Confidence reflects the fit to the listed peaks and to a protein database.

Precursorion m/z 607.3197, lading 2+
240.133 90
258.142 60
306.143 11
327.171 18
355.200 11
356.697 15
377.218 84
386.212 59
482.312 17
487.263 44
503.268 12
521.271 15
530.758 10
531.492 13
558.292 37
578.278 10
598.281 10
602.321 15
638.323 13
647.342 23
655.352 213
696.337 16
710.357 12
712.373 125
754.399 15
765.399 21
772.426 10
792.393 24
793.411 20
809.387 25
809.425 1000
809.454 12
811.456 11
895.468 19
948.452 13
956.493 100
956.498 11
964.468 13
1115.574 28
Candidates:
- VSAFPGPATPNR (99%)
Theoretical neutral mass: 1212.6251 Da; Backbone bonds with an ion: 7 of 11; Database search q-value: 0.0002; Source protein: Homogentisate 1,2-dioxygenase (hmgA, B8H072); Location: 79-90; Protein's organism: Caulobacter vibrioides; Observed mass: 1212.625 Da; Order not fixed by the main ion series: V1-A3, P10-R12
Matched peaks: y3+ at 386.21 | y4+ at 487.26 | y5+ at 558.29 | y6+ at 655.35 | y7+ at 712.37 | y8+ at 809.43 | y9+ at 956.49 | b3+ at 258.14 | y8-NH3+ at 792.39 | b3-H2O+ at 240.13 | b7-H2O+ at 638.32 | internal SAF at 306.14 | internal PGPATP at 521.27

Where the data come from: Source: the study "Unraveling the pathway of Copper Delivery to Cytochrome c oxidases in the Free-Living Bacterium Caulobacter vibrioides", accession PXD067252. The sample originates from Caulobacter vibrioides NA1000. The digestion used trypsin. These spectra were measured on timsTOF Pro.